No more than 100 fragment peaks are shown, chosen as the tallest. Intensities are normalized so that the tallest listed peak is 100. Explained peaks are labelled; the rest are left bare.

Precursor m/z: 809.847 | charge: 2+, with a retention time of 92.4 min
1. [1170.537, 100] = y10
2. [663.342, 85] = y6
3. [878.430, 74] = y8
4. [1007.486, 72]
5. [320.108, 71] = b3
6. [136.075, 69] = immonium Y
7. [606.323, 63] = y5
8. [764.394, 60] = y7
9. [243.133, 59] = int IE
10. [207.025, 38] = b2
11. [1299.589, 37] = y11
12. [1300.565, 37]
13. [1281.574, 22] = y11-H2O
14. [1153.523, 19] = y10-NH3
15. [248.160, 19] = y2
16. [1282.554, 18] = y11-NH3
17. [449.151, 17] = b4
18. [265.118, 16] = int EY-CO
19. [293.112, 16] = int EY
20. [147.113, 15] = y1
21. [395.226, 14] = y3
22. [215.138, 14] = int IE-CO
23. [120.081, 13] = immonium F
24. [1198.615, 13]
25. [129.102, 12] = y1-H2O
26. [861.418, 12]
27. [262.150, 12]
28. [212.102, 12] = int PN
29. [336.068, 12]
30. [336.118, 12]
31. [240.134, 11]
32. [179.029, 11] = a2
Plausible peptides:
#1 GC[Methylthio]IEYENTGPNFTK (prob. 0.99)
Modifications: methylthio (MMTS) blocking on C2
Calculated mass: 1617.6803 Da
Intensity explained: 83%
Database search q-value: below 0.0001
Protein: AP-3 complex subunit mu (APM3, P38153)
Order not fixed by the main ion series: G1-C2, Y5-E6, P10-N11

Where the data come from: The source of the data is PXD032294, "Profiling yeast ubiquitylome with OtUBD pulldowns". Species: Saccharomyces cerevisiae. Recorded for this sample: material: whole cell lysate, affinity pulldown eluate; medium: YPD; time: mid-exponential phase. Protein digestion was performed with trypsin. Instrument of acquisition: Q Exactive.